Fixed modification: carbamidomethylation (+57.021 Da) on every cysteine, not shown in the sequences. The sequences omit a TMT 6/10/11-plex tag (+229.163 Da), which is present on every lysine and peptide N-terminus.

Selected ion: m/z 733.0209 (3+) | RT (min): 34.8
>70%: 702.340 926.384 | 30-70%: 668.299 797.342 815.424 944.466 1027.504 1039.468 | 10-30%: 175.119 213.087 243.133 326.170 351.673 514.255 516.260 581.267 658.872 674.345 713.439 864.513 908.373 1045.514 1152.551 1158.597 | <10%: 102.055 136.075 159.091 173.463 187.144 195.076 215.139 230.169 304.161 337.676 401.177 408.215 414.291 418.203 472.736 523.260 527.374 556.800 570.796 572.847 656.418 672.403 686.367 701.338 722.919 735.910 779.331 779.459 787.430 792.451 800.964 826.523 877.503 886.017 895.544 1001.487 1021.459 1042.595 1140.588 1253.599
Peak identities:
ion	m/z
y1 +R	175.119
y2 +E	304.161
y3 +N	418.203
y4 +Y	581.267
y5 +S	668.299
y6 +E	797.342
y7 +E	926.384
y8 +L	1039.468
y9 +L	1152.551
y10 +T	1253.599
b3 +DNG	516.260
b4 +W	702.340
b5 +I	815.424
b6 +E	944.466
b7 +T	1045.514
b8 +L	1158.597
y3-NH3	401.177
y6-H2O	779.331
y7-H2O	908.373
y8-H2O	1021.459
b7-H2O	1027.504
b8-H2O	1140.588
a4	674.345
a5	787.430
int(TL-CO)	187.144
int(TL)	215.139
int(IE)	243.133
immonium E	102.055
immonium Y	136.075
immonium W	159.091
tag ion	230.169
Rank 1: DNGWIETLLEESYNER
Confidence: 0.99
PTMs: only the fixed ones; Molecular formula: C93[13C]4H146N23[15N]O34; Calculated mass: 2196.0538 Da; Bonds covered: 13 of 15; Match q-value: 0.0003; Taxon: Chaetomium thermophilum; Precursor neutral mass: 2196.041 Da

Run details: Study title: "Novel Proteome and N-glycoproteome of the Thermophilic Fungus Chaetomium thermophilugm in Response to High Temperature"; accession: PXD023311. The sample originates from Thermochaetoides thermophila. Conditions of this sample: strain: CGMCC 3.17990; material: mycelium; medium: CCM medium; time: 3 days growth; temperature: 30, 50 and 55 °C mixed in one TMT set; fraction: 6. The enzyme used for digestion was trypsin. Instrument: Q Exactive Plus; fragmentation: HCD.